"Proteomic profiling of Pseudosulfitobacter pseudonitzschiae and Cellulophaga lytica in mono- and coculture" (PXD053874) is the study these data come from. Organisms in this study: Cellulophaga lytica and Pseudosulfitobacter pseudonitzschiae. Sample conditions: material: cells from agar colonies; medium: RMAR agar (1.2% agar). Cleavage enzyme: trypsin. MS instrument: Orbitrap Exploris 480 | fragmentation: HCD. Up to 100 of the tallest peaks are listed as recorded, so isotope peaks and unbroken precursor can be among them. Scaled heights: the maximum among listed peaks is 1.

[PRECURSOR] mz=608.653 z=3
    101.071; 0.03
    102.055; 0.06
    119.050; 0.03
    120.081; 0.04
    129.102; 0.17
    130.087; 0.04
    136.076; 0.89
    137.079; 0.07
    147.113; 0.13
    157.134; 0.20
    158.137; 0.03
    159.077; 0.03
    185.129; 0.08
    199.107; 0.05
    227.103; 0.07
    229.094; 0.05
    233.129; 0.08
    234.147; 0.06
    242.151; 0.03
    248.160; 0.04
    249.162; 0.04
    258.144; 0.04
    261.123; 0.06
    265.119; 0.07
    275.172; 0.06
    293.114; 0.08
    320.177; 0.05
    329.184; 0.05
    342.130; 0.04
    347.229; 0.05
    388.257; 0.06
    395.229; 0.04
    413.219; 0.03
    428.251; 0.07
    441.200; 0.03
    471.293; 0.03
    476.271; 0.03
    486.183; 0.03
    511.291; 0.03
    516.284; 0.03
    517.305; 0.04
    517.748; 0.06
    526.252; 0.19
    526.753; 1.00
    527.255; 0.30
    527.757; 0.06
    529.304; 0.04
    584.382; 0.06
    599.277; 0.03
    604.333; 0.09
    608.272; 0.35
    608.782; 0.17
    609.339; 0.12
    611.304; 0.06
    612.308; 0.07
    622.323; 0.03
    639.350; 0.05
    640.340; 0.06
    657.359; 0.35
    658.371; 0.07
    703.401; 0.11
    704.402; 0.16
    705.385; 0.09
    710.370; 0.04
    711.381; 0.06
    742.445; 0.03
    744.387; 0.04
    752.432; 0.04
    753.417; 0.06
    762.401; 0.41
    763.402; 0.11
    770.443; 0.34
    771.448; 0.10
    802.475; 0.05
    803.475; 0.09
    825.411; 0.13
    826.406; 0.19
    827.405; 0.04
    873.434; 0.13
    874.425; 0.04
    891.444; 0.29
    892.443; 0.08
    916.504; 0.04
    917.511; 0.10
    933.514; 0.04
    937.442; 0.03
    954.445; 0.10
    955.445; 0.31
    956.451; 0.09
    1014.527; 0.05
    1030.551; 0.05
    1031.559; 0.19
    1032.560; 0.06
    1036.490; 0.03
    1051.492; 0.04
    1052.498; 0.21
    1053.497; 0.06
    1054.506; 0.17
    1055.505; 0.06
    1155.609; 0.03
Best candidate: DAKITQIYEGTSEIQK (confidence 99%)
Matched intensity: 44%
Bond coverage: 12 of 15
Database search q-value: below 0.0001
Organism: Cellulophaga lytica
Neutral mass: 1822.937 Da
Peak annotations: 101.071 Q immonium, 102.055 E immonium, 129.102 y1-H2O, 130.087 y1-NH3, 136.076 Y immonium, 137.079 Y immonium 13C, 147.113 y1, 159.077 a2, 242.151 int(QI), 258.144 y2-NH3, 265.119 int(YE-CO), 275.172 y2, 293.114 int(YE), 320.177 b6-H2O++, 329.184 b6++, 388.257 y3, 428.251 b4, 471.293 int(KITQ), 511.291 b5-H2O, 517.305 y4, 529.304 b5, 604.333 y5, 639.350 b6-H2O, 640.340 b6-NH3, 657.359 b6, 705.385 y6, 742.445 a7, 744.387 y7-H2O, 752.432 b7-H2O, 753.417 b7-NH3, 762.401 y7, 763.402 y7 13C, 770.443 b7, 771.448 b7 13C, 873.434 y8-H2O, 874.425 y8-NH3, 891.444 y8, 892.443 y8 13C, 933.514 b8, 1036.490 y9-H2O, 1054.506 y9, 1055.505 y9 13C
Likely co-fragmented peptide: YPEDVSEFTK/2 at m/z 607.78, with 248.160 y2, 261.123 b2, 395.229 y3, 611.304 y5, 710.370 y6, 954.445 y8, 1051.492 y9